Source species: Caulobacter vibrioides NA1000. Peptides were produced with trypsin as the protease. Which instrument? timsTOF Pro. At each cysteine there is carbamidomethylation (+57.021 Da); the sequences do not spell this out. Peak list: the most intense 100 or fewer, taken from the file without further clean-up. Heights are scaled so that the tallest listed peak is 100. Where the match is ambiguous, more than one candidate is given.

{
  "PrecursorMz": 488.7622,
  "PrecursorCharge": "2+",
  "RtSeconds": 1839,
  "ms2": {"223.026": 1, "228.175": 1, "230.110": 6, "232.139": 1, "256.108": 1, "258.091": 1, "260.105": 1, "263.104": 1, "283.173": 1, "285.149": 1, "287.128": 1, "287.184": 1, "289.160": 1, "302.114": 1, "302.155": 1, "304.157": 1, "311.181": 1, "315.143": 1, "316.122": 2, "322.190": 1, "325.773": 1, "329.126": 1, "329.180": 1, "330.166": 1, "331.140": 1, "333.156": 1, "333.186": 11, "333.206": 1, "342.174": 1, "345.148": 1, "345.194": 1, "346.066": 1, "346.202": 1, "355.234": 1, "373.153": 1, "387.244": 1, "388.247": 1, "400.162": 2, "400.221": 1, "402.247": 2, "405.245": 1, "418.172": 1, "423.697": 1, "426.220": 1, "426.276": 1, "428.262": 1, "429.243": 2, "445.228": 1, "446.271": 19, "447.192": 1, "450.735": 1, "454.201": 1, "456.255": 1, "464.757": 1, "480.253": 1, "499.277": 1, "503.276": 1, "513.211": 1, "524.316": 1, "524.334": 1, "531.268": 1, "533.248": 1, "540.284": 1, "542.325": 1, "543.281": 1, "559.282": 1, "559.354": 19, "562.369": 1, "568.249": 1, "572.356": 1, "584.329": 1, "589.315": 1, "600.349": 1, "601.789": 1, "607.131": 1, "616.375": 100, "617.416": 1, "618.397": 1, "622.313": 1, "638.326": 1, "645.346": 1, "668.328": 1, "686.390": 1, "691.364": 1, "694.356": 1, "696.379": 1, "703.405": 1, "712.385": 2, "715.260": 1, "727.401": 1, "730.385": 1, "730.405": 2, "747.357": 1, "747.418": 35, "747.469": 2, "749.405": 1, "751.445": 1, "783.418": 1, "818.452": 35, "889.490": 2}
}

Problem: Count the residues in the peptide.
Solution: Residue count: 10.

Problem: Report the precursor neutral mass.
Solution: Applying (m/z − 1.00728) × 2 yields 975.510 Da.

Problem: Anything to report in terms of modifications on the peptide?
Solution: No, there is none to report.

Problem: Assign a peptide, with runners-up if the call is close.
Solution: SAAMGLLTGR [near certain, 99%]

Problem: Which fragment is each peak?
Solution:
y2 232.139
y3 333.186
y4 446.271
y5 559.354
y6 616.375
y7 747.418
y8 818.452
y9 889.490
b3 230.110
b5 418.172
y4-H2O 428.262
y4-NH3 429.243
y5-NH3 542.325
y7-NH3 730.385
b5-H2O 400.162
precursor-NH3^2 480.253
internal AMG 260.105
internal AAMG 331.140